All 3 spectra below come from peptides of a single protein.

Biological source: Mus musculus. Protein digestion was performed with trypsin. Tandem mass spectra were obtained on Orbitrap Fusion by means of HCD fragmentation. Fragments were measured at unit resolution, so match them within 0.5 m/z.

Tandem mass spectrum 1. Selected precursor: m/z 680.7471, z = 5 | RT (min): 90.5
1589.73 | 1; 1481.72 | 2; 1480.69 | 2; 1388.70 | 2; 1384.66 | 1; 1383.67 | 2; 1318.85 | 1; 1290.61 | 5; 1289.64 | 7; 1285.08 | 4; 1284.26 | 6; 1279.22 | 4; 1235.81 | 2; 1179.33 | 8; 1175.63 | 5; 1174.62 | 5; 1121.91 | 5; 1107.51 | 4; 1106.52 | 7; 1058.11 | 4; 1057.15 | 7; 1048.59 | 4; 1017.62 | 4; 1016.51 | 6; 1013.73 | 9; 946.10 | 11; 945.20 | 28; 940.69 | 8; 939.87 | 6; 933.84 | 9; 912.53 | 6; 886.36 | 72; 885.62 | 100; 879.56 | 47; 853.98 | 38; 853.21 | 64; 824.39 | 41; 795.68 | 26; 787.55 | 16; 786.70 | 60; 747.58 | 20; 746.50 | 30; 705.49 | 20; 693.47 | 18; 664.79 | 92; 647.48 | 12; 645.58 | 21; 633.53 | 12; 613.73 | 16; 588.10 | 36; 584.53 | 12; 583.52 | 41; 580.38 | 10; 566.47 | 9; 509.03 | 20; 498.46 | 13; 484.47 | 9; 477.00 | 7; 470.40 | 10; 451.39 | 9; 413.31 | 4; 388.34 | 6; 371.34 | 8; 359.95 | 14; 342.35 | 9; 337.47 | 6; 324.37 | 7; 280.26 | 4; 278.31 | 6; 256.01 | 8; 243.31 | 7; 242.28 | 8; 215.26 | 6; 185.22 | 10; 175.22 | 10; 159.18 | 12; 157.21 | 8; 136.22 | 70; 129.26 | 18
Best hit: LKEIVYPSIDESHWLSNVDGTHWLEYIR (prob. 99%)
Explained peaks: y22^3+ at 885.62 | immonium Y at 136.22 | y21^3+ at 853.21 | y19^3+ at 786.70 | y6 at 879.56 | y20^3+ at 824.39 | b5 at 583.52 | y9^2+ at 588.10 | b6 at 746.50 | y15^2+ at 945.20 | y13^2+ or b21^3+ at 795.68 | y10^2+ at 645.58 | y7^2+ at 509.03 | y17^3+ at 705.49 | y5 at 693.47 | b16^3+ at 633.53 | immonium W at 159.18 | b5 iso1 at 584.53 | y1 at 175.22 | y4 at 580.38 | y16^2+ at 1013.73 | b4 at 484.47 | y3 at 451.39 | b5-NH3 at 566.47 | y19^2+ at 1179.33 | b3 at 371.34 | b2 at 242.28 | b16-H2O^2+ at 940.69 | y1-H2O at 157.21 | y10 at 1289.64 | y17^2+ at 1057.15 | y7 at 1016.51 | b8-H2O at 912.53 | y9 at 1174.62 | y10 iso1 at 1290.61 | y18^2+ at 1121.91 | y7 iso1 at 1017.62 | y21^2+ at 1279.22 | y20^2+ at 1235.81 | y11 at 1388.70 | y13 at 1589.73

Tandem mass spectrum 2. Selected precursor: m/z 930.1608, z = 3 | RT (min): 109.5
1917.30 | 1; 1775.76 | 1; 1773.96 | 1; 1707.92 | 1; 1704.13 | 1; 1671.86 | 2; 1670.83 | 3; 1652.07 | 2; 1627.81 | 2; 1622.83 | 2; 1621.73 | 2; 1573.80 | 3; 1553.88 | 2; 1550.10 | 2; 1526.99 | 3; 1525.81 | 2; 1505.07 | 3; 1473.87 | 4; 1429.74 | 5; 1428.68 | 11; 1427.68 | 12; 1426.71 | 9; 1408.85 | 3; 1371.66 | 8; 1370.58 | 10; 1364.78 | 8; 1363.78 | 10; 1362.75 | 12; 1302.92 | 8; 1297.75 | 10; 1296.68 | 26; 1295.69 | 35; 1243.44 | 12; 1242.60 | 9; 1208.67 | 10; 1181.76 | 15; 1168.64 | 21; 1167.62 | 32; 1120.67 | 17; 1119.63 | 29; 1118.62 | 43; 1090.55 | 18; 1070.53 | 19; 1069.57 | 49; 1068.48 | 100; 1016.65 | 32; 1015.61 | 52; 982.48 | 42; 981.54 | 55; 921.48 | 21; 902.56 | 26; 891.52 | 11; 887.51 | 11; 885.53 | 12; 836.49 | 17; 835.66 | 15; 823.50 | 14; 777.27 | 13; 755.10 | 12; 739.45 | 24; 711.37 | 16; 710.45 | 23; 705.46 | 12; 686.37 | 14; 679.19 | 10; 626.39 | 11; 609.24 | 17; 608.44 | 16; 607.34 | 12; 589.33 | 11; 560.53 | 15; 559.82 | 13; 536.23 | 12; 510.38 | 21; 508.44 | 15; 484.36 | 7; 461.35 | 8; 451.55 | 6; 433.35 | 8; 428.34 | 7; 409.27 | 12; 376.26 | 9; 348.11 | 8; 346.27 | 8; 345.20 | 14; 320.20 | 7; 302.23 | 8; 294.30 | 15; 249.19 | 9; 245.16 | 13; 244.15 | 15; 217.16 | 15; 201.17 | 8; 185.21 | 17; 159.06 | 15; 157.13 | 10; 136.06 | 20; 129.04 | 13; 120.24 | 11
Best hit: AIVKDVIYICPFMGAVSGTLTVTDFK (prob. 99%)
Explained peaks: y10 at 1068.48 | y9 at 981.54 | b9 at 1015.61 | y10 iso1 at 1069.57 | b10 at 1118.62 | y9 iso1 at 982.48 | y13 at 1295.69 | b9 iso1 at 1016.65 | y11 at 1167.62 | b10 iso1 at 1119.63 | b8 at 902.56 | y13 iso1 at 1296.68 | b7 at 739.45 | y6 at 710.45 | y4 or b5-NH3 at 510.38 | y11 iso1 at 1168.64 | immonium Y at 136.06 | b21^2+ at 1090.55 | y5 at 609.24 | b2 at 185.21 | b11^2+ or b6-H2O at 608.44 | b23-H2O^2+ at 1181.76 | y2 at 294.30 | b9^2+ at 508.44 | y7 at 823.50 | b10^2+ at 559.82 | y1-H2O at 129.04 | y3 at 409.27 | b12 at 1362.75 | b8-NH3 at 885.53 | b6 at 626.39 | y17^2+ at 887.51 | a2 at 157.13 | b12 iso1 at 1363.78 | y14 at 1426.71 | y24^2+ at 1302.92 | y16 at 1670.83 | y14-H2O at 1408.85 | y15 at 1573.80 | y16 iso1 at 1671.86 | b15 at 1621.73 | b15 iso1 at 1622.83 | y17 at 1773.96

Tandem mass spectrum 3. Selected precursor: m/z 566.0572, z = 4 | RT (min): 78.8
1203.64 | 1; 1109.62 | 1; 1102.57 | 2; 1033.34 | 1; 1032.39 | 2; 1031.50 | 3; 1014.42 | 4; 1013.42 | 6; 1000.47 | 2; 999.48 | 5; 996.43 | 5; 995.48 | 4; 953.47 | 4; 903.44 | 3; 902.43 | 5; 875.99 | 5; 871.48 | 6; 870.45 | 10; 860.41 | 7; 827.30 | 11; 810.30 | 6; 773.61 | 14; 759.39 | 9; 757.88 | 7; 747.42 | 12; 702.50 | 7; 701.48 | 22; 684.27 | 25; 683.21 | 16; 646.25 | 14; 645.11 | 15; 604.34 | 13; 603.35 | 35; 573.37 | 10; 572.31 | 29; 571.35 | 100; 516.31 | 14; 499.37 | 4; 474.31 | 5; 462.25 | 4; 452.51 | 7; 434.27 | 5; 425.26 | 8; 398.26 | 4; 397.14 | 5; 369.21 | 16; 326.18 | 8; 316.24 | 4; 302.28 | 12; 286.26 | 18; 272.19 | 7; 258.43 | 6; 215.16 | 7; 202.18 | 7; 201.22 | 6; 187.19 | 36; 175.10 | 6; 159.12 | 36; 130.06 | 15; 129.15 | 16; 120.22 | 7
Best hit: TIKGFEALIEKEWISFGHR (prob. 99%)
Explained peaks: y9-H2O^2+ at 571.35 | a2 at 187.19 | immonium W at 159.12 | y5 at 603.35 | y11^2+ at 701.48 | y3 at 369.21 | y17^3+ at 683.21 | y10^2+ at 645.11 | b13^2+ at 773.61 | y4 at 516.31 | y5 iso1 at 604.34 | b7 at 747.42 | y5^2+ at 302.28 | b3-NH3 at 326.18 | b8 at 860.41 | b2 at 215.16 | immonium F at 120.22 | y12^2+ at 757.88 | y1 at 175.10 | y8-H2O at 1013.42 | y7 at 902.43 | y4-NH3 at 499.37 | y8 at 1031.50 | y7 iso1 at 903.44 | y8 iso1 at 1032.39 | b10 at 1102.57

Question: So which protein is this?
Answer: Phosphatidylinositol-3-phosphate phosphatase MTMR1 (Mtmr1, Q9Z2C4).

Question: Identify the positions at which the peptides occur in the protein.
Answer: AIVKDVIYICPFMGAVSGTLTVTDFK (112-137), LKEIVYPSIDESHWLSNVDGTHWLEYIR (391-418), TIKGFEALIEKEWISFGHR (466-484).

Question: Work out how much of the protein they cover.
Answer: The sequence coverage is 73 of 669 residues, equal to 11%.